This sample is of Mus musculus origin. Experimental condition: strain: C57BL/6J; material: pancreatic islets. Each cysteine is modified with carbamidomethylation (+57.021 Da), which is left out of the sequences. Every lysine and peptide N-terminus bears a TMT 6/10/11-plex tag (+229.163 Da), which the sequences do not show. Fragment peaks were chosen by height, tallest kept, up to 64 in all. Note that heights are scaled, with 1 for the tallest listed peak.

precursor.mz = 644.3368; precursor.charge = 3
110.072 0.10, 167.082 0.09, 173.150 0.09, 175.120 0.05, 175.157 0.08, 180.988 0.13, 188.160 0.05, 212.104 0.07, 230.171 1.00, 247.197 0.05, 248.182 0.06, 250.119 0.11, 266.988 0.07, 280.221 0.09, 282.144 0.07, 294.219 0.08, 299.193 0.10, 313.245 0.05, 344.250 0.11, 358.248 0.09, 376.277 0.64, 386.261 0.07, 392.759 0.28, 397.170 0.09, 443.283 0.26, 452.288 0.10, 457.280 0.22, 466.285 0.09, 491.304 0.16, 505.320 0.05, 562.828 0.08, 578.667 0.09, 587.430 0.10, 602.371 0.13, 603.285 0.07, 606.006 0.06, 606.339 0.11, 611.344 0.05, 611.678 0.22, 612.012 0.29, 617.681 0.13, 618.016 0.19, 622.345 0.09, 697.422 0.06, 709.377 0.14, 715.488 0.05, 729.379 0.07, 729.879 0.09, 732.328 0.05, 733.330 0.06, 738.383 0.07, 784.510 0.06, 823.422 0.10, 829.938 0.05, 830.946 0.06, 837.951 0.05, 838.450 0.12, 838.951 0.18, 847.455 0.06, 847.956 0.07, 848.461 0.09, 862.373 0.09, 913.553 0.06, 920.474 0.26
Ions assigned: 376.277: y1 +K | 491.304: y2 +D | 622.345: y3 +M | 709.377: y4 +S | 823.422: y5 +N | 920.474: y6 +P | 587.430: b1 +K | 294.219: b1²⁺ | 715.488: b2 +Q | 358.248: b2²⁺ | 784.510: b3-H3PO4 | 392.759: b3-H3PO4²⁺ | 913.553: b4-H3PO4 | 457.280: b4-H3PO4²⁺ | 562.828: b6-H3PO4²⁺ | 606.339: b7-H3PO4²⁺ | 729.379: b9-H3PO4²⁺ | 611.678: parent-H3PO4³⁺ | 230.171: tag ion | 612.012: parent-H3PO4³⁺ isotope | 729.879: b9-H3PO4²⁺ isotope
Rank 1: KQS[+79.9663]EPNSMDK - secure
Mods: phosphorylation on S3
Formula: C70[13C]12H139N17[15N]3O28PS
Calculated mass: 1929.9840 Da
Precursor mass error: +2.4 ppm
Intensity explained: 53%
Backbone bonds with an ion: 8 of 9
Protein match: Sodium-driven chloride bicarbonate exchanger (Slc4a10, Q5DTL9)
Protein positions: 245-254